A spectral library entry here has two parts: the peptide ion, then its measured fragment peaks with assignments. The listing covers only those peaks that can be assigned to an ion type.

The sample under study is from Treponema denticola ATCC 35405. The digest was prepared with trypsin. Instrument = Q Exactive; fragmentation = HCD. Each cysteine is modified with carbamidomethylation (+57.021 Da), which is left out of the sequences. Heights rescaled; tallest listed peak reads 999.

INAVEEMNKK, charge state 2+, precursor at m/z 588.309
129.102 767 (y1-H2O), 130.086 161 (y1-NH3)
143.118 179 (int AV-CO), 147.113 223 (y1)
158.093 243 (int NA-CO), 171.113 124 (int AV)
186.087 240 (int NA), 200.140 159 (a2)
211.108 255 (b2-NH3), 228.134 999 (b2)
229.118 88 (int VE), 243.145 256 (int NK)
246.090 101 (int MN), 259.092 172 (int EE)
275.208 192 (y2), 285.156 155 (int NAV)
299.172 600 (b3), 372.223 109 (y3-NH3)
389.251 241 (y3), 429.199 123 (int AVEE)
520.291 263 (y4), 631.326 92 (y5-H2O)
649.335 243 (y5), 760.365 161 (y6-H2O)
761.357 99 (y6-NH3), 778.377 524 (y6)
877.445 262 (y7), 948.483 304 (y8)
1062.529 167 (y9)
Certainty: 99%

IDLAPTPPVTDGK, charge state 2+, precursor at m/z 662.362
129.102 79 (y1-H2O), 130.086 29 (y1-NH3)
147.113 36 (y1), 157.134 44 (int LA-CO)
171.113 103 (int PT-CO), 181.097 54 (int PT-H2O)
185.129 33 (int LA), 199.108 80 (int PT)
201.124 135 (a2), 204.134 87 (y2)
229.118 479 (b2), 294.181 86 (int PPV)
300.155 81 (y6-NH3++), 314.208 37 (a3)
342.203 257 (b3), 357.195 139 (y7++)
395.230 49 (b4-H2O), 420.209 98 (y4)
510.256 171 (int PPVTD), 616.331 167 (y6)
695.373 112 (y7-H2O), 713.383 999 (y7)
814.433 59 (y8), 893.475 33 (y9-H2O)
911.484 165 (y9), 982.520 40 (y10)
Certainty: 99%

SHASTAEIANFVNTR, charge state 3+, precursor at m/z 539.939
120.081 615 (F immonium), 158.093 167 (y1-NH3)
175.119 502 (y1), 186.088 234 (int AN)
225.099 696 (b2), 234.124 211 (int NF-CO)
259.140 137 (y2-NH3), 262.121 163 (int NF)
296.136 548 (b3), 373.183 234 (y3-NH3)
383.166 140 (b4), 390.210 518 (y3)
466.205 203 (b5-H2O), 484.213 134 (b5)
489.279 712 (y4), 537.243 375 (b6-H2O)
555.253 399 (b6), 636.347 485 (y5)
666.286 221 (b7-H2O), 684.295 999 (b7)
733.363 224 (y6-NH3), 750.390 779 (y6)
797.380 147 (b8), 804.401 305 (y7-NH3)
821.426 437 (y7)
Certainty: 99%

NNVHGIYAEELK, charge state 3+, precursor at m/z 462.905
129.102 529 (y1-H2O), 130.086 301 (y1-NH3)
136.076 999 (Y immonium), 147.113 494 (y1)
173.093 95 (int AE-CO), 195.088 120 (int HG)
201.087 198 (int AE), 207.113 70 (int YA-CO)
229.094 53 (b2), 235.108 77 (int YA)
237.135 64 (int VH), 259.093 94 (int EE)
260.197 317 (y2), 308.171 77 (int HGI)
330.129 172 (int AEE), 371.230 147 (y3-H2O)
389.237 77 (y3), 500.273 89 (y4-H2O)
505.216 118 (b5-NH3), 518.282 133 (y4)
522.242 57 (b5), 589.320 279 (y5)
752.385 72 (y6), 922.493 59 (y8)
Certainty: 99%

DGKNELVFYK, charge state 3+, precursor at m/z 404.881
120.081 802 (F immonium), 129.102 999 (y1-H2O)
130.086 461 (y1-NH3), 136.076 614 (Y immonium)
147.113 783 (y1), 186.124 65 (int GK)
219.150 261 (int VF-CO), 244.093 143 (int NE)
247.144 244 (int VF), 283.143 519 (b3-H2O)
292.166 97 (y2-H2O), 301.149 92 (b3)
310.176 713 (y2), 311.137 54 (int FY)
397.182 110 (b4-H2O), 398.170 56 (b4-NH3)
415.193 156 (b4), 457.245 369 (y3)
516.243 51 (a5), 526.225 80 (b5-H2O)
527.211 91 (b5-NH3), 544.236 400 (b5)
556.314 187 (y4), 657.316 72 (b6)
Certainty: 99%

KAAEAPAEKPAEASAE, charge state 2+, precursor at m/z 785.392
148.061 308 (y1), 182.128 137 (b2-H2O)
200.139 165 (b2), 201.087 371 (y2-H2O)
219.098 238 (y2), 240.134 336 (int APA)
253.166 144 (b3-H2O), 271.176 169 (b3)
272.124 313 (int AAE), 298.140 999 (int EAP)
343.160 136 (int AAEA), 369.177 608 (int AEAP)
382.209 191 (b4-H2O), 400.218 195 (b4)
426.234 640 (int PAEK), 443.262 320 (a5)
453.247 208 (b5-H2O), 456.209 115 (int PAEAS)
471.256 555 (b5), 497.271 266 (b10++)
594.327 116 (int PAEKPA), 674.299 518 (y7)
768.389 262 (b8), 802.397 156 (y8)
896.483 149 (b9), 1099.526 437 (y11)
1170.563 117 (y12)
Certainty: 99%